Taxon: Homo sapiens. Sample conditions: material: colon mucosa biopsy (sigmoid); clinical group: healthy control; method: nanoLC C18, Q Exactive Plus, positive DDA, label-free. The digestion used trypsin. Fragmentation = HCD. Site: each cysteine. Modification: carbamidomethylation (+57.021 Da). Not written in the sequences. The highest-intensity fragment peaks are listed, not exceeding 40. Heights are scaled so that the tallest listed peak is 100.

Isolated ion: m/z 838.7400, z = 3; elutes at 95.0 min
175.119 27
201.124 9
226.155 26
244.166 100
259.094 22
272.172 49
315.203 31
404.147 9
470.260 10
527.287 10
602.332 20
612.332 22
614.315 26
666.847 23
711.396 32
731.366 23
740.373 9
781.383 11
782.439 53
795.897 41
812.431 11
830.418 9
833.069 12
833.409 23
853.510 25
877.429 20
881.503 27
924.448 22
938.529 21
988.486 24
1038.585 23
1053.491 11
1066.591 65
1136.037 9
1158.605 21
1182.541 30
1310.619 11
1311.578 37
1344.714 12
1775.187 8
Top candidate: RQPVMVAVGQHEEEYFSGPEPK
Est. probability: 99%
Calculated mass: 2513.2009 Da
Matched intensity: 75%
Backbone bonds with an ion: 15 of 21
Source protein: Polyunsaturated fatty acid lipoxygenase ALOX15 (ALOX15, P16050)
Location: 599-620
Taxon: Homo sapiens
Order taken from the database: R1-M5, P19-E20, P21-K22
Fragment annotation:
244.166  y(2)
470.260  y(4)
527.287  y(5)
614.315  y(6)
924.448  y(8)
1053.491  y(9)
1182.541  y(10)
1311.578  y(11)
612.332  b(5)
711.396  b(6)
782.439  b(7)
881.503  b(8)
938.529  b(9)
1066.591  b(10)
602.332  b(11)^2+
666.847  b(12)^2+
731.366  b(13)^2+
795.897  b(14)^2+
877.429  b(15)^2+
1136.037  b(20)^2+
226.155  y(2)-H2O
853.510  a(8)
1038.585  a(10)
833.069  p-NH3^3+
259.094  EE internal
833.409  p-NH3^3+ M+1